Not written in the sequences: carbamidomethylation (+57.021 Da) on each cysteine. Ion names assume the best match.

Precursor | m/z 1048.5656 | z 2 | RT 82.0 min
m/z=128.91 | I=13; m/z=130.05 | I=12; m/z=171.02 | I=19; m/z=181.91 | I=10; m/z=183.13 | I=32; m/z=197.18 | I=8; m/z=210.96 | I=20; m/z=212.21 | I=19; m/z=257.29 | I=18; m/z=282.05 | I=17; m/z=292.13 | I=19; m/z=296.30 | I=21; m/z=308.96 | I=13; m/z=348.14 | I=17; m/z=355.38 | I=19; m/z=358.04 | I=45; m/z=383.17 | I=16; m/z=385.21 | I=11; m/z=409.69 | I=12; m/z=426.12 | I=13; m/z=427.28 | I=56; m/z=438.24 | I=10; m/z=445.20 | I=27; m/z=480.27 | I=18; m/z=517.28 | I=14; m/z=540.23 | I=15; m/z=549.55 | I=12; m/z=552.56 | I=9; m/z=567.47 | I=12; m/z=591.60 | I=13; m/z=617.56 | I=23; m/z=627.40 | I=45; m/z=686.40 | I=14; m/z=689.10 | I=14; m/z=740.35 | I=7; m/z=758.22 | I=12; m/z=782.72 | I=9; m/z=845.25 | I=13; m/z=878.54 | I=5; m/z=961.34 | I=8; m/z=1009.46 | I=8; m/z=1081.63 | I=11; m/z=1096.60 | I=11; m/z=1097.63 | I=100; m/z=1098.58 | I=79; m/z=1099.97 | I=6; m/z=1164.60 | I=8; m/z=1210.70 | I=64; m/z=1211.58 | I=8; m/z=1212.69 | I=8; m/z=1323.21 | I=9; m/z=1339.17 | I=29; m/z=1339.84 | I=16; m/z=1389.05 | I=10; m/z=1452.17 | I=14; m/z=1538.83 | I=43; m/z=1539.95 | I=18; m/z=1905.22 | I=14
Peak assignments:
1097.63: y10
1098.58: y10 13C
1210.70: y11
427.28: b4-H2O
627.40: b6-H2O
358.04: b3
1538.83: y14
445.20: b4
1539.95: y14 13C
549.55: y10^2
1096.60: b10
1211.58: y11 13C
740.35: b7-H2O
Peptide: (ac)-VSESLSLKLPPNVVEESAR (0.90)
Modified residues: acetylation on the N-terminus; Elemental formula: C91H154N24O32; Share of listed intensity explained: 45%; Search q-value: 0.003; Order taken from the database: V1-E3, S6-K8, P11-R19

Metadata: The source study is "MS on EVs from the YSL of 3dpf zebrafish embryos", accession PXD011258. The sample under study is from Danio rerio. Embryos dissociated with collagenase I; exosomes isolated from supernatant by ultracentrifugation; GFP-trap enrichment; nanoLC C18 100 min gradient on Orbitrap Fusion, HCD with ion trap MS2. Protein cleavage by trypsin. The spectra come from LTQ Orbitrap, and fragmentation was by HCD. Low-resolution MS/MS; allow 0.5 m/z on fragment masses.